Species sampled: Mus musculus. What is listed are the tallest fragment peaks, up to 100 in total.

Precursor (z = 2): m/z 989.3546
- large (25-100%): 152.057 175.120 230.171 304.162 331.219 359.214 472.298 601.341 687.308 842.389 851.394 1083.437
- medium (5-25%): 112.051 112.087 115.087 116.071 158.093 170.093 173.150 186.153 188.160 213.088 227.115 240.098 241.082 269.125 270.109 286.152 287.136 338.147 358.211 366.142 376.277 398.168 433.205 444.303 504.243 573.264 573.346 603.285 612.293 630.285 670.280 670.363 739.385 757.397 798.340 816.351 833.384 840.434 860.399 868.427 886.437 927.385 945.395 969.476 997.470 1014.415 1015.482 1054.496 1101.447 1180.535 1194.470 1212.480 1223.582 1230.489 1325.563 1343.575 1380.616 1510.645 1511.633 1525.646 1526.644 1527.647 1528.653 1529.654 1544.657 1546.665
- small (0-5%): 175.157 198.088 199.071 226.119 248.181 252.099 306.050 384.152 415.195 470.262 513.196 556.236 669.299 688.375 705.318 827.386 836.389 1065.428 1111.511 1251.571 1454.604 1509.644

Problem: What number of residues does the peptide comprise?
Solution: It contains 14 residues.

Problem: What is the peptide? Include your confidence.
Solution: [+229.1629]-ELES[+79.9663]S[+79.9663]EEGGS[+79.9663]AEER
Posterior probability: 0.99

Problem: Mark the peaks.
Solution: 112.09: imm. R-NH3 | 158.09: y1-NH3 | 175.12: y1 | 230.17: whole tag | 286.15: y2-H2O | 287.14: y2-NH3 | 304.16: y2 | 331.22: a1 | 359.21: b1 | 415.20: y3-H2O | 433.21: y3 | 444.30: a2 | 472.30: b2 | 504.24: y4 | 573.26: y5-H3PO4 | 573.35: a3 | 601.34: b3 | 630.29: y6-H3PO4 | 670.36: b4-H3PO4 | 687.31: y7-H3PO4 | 816.35: y8-H3PO4 | 945.40: y9-H3PO4

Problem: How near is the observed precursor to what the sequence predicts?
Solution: The calculated m/z equals 989.3520; accordingly, the error equals +2.7 ppm.

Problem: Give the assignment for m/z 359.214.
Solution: You are looking at b1 at m/z 359.214, which corresponds to the first residue (E), charge 1+.

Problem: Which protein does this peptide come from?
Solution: Protein Njmu-R1 (Q9CYI0), residues 15 to 28.

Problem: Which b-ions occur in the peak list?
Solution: b1, b2 and b3.